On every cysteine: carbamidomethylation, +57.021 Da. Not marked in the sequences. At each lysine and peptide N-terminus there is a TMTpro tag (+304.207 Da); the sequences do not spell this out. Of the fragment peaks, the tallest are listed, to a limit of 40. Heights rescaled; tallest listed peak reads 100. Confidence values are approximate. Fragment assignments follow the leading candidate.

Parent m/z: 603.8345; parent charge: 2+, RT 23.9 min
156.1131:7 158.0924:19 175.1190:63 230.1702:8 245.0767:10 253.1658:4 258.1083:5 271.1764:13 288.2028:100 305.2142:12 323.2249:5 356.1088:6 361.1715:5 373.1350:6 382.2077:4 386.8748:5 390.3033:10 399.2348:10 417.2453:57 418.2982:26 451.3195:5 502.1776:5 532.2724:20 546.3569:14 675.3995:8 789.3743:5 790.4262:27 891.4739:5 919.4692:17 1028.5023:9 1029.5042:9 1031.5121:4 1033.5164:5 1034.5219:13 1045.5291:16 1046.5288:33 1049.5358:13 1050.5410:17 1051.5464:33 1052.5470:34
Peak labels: 158.09 -> y1-NH3, 175.12 -> y1, 245.08 -> internal-ED, 258.11 -> internal-QE, 271.18 -> y2-NH3, 288.20 -> y2, 305.21 -> intact tag, 373.14 -> internal-QED, 390.30 -> a1, 399.23 -> y3-H2O, 417.25 -> y3, 418.30 -> b1, 502.18 -> internal-QEDE, 532.27 -> y4, 546.36 -> b2, 675.40 -> b3, 789.37 -> y6, 790.43 -> b4, 891.47 -> a5, 919.47 -> b5
Putative peptide: LQEDEIR [tentative, 50%]; or LQEDELR [tentative, 50%]

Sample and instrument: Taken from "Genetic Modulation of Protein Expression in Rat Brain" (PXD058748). Species of origin: Rattus norvegicus. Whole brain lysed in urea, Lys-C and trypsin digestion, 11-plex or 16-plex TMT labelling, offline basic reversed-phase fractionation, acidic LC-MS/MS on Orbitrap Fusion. Conditions of this sample: material: whole brain. Enzyme: trypsin. Fragmentation was carried out by HCD, with Orbitrap Fusion as the instrument.